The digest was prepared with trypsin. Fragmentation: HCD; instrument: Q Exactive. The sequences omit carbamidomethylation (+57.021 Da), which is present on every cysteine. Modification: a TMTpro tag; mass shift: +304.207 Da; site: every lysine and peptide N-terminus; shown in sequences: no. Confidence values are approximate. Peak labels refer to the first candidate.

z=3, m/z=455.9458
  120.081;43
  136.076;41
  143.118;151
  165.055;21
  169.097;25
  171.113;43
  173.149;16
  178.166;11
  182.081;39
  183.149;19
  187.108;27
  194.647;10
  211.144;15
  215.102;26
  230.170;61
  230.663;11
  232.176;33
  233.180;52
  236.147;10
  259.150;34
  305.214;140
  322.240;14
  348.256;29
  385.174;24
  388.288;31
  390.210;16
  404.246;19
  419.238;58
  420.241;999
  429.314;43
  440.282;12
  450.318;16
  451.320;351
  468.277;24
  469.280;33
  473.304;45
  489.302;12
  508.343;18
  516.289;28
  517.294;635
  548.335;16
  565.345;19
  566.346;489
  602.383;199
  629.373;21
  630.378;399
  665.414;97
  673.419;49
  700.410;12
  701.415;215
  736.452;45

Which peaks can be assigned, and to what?
451.320,y1 +K
566.346,y2 +D
665.414,y3 +V
736.452,y4 +A
420.241,b1 +D
517.294,b2 +P
630.378,b3 +L
701.415,b4 +A
548.335,y2-H2O
489.302,a2
602.383,a3
673.419,a4
143.118,AV-CO internal
171.113,AV internal
183.149,PL-CO internal
187.108,VD-CO internal
211.144,PL internal
215.102,VD internal
305.214,cleaved tag

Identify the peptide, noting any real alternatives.
DPLAVDK
Estimated probability: 99%

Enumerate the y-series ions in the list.
y1, y2, y3 and y4.